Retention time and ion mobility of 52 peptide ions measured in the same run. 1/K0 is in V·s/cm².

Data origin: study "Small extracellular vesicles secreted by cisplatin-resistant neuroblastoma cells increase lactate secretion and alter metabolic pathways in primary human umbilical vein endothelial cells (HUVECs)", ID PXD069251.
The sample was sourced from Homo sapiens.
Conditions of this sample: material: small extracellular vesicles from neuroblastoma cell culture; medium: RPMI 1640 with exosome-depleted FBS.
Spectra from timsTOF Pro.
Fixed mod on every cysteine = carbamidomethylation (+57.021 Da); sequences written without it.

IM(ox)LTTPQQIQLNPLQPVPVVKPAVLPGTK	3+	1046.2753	47.9	1.083
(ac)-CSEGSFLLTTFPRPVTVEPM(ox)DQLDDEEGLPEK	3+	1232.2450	51.4	1.103
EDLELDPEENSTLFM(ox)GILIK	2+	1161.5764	53.6	1.269
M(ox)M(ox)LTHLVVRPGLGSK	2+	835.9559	20.9	1.095
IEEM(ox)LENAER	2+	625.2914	15.6	0.899
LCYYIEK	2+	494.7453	22.5	0.838
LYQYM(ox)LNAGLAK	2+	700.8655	30.0	1.005
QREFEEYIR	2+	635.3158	20.2	0.949
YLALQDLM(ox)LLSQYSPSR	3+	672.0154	51.6	0.910
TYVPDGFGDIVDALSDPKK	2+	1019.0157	48.0	1.179
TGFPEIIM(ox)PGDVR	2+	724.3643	38.5	0.984
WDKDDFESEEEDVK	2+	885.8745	23.9	1.076
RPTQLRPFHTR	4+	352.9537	9.7	0.705
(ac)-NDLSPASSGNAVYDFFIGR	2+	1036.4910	55.6	1.172
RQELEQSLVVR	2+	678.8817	19.9	0.964
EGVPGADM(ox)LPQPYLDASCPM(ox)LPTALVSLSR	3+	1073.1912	53.3	1.069
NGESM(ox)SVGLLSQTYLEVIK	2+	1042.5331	48.8	1.179
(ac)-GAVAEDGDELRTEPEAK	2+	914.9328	18.5	1.115
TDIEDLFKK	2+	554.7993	31.7	0.866
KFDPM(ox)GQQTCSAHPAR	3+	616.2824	9.7	0.837
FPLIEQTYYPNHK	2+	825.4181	31.2	1.093
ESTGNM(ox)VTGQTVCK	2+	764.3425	11.4	0.997
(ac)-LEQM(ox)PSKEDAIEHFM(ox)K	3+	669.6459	22.6	0.921
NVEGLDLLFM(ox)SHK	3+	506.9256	39.5	0.806
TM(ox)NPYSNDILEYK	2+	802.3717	30.4	1.061
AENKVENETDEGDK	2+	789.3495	8.0	0.987
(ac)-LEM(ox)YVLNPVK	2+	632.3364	38.8	0.934
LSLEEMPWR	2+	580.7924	40.5	0.903
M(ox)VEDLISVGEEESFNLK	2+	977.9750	44.4	1.128
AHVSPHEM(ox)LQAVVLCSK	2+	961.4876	21.3	1.184
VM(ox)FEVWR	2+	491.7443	32.6	0.862
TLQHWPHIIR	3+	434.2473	21.7	0.772
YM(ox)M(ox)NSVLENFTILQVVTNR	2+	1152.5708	54.6	1.232
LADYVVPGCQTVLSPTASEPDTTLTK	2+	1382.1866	39.9	1.336
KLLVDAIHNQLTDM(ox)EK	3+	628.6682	28.2	0.876
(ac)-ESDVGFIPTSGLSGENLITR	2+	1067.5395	48.5	1.196
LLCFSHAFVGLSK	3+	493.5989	37.4	0.802
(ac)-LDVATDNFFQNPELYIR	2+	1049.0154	56.9	1.169
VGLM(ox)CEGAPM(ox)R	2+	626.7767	15.0	0.900
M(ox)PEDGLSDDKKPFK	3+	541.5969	13.5	0.811
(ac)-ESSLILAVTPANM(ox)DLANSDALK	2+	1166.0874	48.6	1.251
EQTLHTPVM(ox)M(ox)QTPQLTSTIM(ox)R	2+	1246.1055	27.5	1.242
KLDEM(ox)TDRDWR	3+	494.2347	11.7	0.808
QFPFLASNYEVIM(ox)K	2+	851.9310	44.9	1.091
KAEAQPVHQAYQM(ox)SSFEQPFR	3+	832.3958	22.8	0.938
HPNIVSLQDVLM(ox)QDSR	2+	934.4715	36.4	1.133
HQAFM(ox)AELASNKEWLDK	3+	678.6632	26.5	0.936
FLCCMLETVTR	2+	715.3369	39.5	0.987
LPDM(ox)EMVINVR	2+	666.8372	32.3	0.962
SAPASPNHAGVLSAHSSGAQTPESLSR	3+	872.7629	18.0	0.986
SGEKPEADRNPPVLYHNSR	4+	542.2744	11.9	0.845
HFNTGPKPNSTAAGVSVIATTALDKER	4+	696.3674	28.0	1.024